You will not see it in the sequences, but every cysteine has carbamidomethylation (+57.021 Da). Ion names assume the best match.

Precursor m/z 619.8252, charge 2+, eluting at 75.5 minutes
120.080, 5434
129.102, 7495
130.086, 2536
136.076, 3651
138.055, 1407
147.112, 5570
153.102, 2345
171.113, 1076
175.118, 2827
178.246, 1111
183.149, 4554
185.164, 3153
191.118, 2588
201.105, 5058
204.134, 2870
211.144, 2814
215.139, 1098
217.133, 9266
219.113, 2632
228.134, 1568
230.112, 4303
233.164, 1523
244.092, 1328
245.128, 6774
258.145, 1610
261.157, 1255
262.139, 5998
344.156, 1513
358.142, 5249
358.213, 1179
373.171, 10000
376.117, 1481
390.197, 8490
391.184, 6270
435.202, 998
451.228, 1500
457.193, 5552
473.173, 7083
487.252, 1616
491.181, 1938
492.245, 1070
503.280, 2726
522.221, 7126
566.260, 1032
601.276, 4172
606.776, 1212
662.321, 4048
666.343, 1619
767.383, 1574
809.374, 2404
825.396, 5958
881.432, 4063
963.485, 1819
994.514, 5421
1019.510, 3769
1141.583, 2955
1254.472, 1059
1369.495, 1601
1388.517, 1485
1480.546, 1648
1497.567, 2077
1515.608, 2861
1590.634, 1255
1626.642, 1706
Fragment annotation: 147.11 (y1 +K), 204.13 (y2 +G), 390.20 (y4 +GE), 503.28 (y5 +L), 666.34 (y6 +Y), 767.38 (y7 +T), 881.43 (y8 +N), 994.51 (y9 +L), 1141.58 (y10 +F), 245.13 (b2 +PF), 358.21 (b3 +L), 129.10 (y1-H2O), 130.09 (y1-NH3), 373.17 (y4-NH3), 217.13 (a2), 244.09 (int GEG), 492.25 (int LNTY), 120.08 (imm F), 136.08 (imm Y)
Proposed peptide: PFLNTYLGEGK [near certain]
Modified residues: none | Molecular formula: C58H87N13O17 | Share of listed intensity explained: 40% | Bond coverage: 9 of 10 | Neutral mass: 1237.636 Da | Residues whose order the peaks leave open: G8-E9

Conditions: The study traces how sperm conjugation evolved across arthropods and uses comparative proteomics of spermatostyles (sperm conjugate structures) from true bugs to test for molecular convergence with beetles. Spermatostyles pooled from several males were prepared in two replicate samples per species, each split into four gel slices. Sample details: organism: Cuerna striata; material: spermatostyles (pooled from several males); extract: SDS-PAGE gel slice, in-gel tryptic digest; fraction: gel slice 4. The protease here was trypsin. Mass spectrometer used: Orbitrap Fusion Lumos.